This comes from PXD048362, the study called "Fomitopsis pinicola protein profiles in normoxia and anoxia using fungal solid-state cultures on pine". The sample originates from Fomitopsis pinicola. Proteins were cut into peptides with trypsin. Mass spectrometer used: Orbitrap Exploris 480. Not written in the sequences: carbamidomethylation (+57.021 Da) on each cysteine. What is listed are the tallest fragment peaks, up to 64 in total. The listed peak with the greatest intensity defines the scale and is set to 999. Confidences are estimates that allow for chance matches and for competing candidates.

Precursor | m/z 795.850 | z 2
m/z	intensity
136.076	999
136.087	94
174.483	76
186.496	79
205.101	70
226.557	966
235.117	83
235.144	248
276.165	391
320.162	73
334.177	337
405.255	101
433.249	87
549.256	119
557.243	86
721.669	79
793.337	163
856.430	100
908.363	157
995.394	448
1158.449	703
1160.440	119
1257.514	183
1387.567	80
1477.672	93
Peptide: LGYVYSDEDSADTR (confident)
Modifications: none
Calculated monoisotopic mass: 1589.6845 Da
Share of listed intensity explained: 62%
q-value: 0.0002
Residues whose order the peaks leave open: L1-Y3, E8-D9, S10-D12, T13-R14
Explained peaks: 276.165 -> y2; 549.256 -> y5; 793.337 -> y7; 908.363 -> y8; 995.394 -> y9; 1158.449 -> y10; 1257.514 -> y11; 334.177 -> b3; 433.249 -> b4; 320.162 -> int GYV; 136.076 -> immonium Y